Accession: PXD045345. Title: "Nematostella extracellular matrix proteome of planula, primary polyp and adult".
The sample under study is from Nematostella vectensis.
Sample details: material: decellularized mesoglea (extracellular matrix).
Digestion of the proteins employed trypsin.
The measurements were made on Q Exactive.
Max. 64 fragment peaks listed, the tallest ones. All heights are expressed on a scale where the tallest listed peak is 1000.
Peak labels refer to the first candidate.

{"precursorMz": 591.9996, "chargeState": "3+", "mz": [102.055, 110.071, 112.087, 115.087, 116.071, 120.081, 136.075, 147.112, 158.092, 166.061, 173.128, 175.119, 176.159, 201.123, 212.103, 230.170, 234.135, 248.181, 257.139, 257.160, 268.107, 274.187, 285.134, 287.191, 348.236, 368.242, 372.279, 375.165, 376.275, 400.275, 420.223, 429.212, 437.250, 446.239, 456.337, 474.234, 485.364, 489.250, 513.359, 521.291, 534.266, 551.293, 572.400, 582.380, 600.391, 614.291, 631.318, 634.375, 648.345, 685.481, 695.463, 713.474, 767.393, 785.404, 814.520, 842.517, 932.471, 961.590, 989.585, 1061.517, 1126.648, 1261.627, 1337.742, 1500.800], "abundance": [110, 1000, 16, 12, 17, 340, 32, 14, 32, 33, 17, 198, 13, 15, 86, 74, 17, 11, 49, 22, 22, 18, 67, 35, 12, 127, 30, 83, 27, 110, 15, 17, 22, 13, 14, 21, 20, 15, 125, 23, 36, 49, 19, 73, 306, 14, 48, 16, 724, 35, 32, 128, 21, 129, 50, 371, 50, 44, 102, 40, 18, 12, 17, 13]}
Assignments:
E immonium 102.055
H immonium 110.071
R-NH3 immonium 112.087
F immonium 120.081
Y immonium 136.075
y1-NH3+ 158.092
internal-LS-CO 173.128
y1+ 175.119
internal-LS 201.123
internal-PN 212.103
intact tag 230.170
internal-FH-CO 257.139
y2-NH3+ 257.160
y2+ 274.187
internal-FH 285.134
b1+ 287.191
a2+ 372.279
internal-PNY 375.165
b2+ 400.275
y3-NH3+ 420.223
y3+ 437.250
internal-PNYV 474.234
a3+ 485.364
b3+ 513.359
y4-NH3+ 534.266
y4+ 551.293
a4+ 572.400
b4-H2O+ 582.380
b4+ 600.391
y10++ 631.318
y5+ 648.345
a5+ 685.481
b5-H2O+ 695.463
b5+ 713.474
y6+ 785.404
a6+ 814.520
b6+ 842.517
y7+ 932.471
a7+ 961.590
b7+ 989.585
y8+ 1061.517
b8+ 1126.648
y10+ 1261.627
b10+ 1337.742
b11+ 1500.800
Matches:
1) (+229.16)-GLLSIEFHPNYVR (prob. 99%)
Monoisotopic mass: 1772.9776 Da | Mass error: -0.4 ppm | Cleavages seen: 12 of 12